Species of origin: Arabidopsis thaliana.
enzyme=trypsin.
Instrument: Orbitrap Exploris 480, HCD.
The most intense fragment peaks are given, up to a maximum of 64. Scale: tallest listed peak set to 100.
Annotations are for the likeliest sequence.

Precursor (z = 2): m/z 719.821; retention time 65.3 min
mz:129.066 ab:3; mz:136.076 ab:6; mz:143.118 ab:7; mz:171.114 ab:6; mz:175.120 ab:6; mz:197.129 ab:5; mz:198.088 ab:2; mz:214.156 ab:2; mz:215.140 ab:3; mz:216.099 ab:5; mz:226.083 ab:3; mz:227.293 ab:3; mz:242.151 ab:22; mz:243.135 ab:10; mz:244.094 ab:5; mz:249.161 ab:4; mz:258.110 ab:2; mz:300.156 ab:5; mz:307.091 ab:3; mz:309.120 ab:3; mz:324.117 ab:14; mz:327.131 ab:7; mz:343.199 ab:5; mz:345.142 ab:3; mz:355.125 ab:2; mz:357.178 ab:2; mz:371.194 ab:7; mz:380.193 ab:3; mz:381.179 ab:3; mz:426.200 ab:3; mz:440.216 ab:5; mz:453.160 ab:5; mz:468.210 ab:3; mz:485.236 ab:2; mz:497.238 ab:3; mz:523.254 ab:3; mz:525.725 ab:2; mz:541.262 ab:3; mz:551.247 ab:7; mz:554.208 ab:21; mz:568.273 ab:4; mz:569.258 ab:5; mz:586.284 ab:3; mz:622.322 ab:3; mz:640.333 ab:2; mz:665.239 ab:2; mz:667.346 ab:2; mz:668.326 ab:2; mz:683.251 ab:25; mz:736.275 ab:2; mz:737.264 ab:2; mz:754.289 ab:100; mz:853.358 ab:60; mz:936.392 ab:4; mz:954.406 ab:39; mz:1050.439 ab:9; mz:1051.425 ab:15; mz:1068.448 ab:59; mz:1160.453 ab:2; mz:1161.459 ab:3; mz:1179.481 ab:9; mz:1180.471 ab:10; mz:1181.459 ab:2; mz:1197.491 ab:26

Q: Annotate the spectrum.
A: {"y1": 175.120, "y2": 324.117, "y3": 453.160, "y4": 554.208, "y5": 683.251, "y6": 754.289, "y7": 853.358, "y8": 954.406, "y9": 1068.448, "y10": 1197.491, "b2": 129.066, "b3": 242.151, "b4": 371.194, "b5": 485.236, "b6": 586.284, "y2-NH3": 307.091, "y5-H2O": 665.239, "y6-H2O": 736.275, "y6-NH3": 737.264, "y8-H2O": 936.392, "y9-H2O": 1050.439, "y9-NH3": 1051.425, "y9-H2O++": 525.725, "y10-H2O": 1179.481, "y10-NH3": 1180.471, "b5-NH3": 468.210, "b6-H2O": 568.273, "b6-NH3": 569.258, "b7-H2O": 667.346, "b7-NH3": 668.326, "a3": 214.156, "a4": 343.199, "internal GL-CO": 143.118, "internal GL": 171.114, "internal NT-H2O": 198.088, "internal LE-CO": 215.140, "internal NT": 216.099, "internal EN-H2O": 226.083, "internal LE": 243.135, "internal EN": 244.094, "internal GLE": 300.156, "internal ENT-H2O": 327.131, "internal ENT": 345.142, "internal LEN": 357.178}

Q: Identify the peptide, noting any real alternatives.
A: AGLENTVAETEC[+45.9877]R 0.99

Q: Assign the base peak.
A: The ion y6 gives the peak at m/z 754.289; it corresponds to the last 6 residues (AETECR), charge 1+.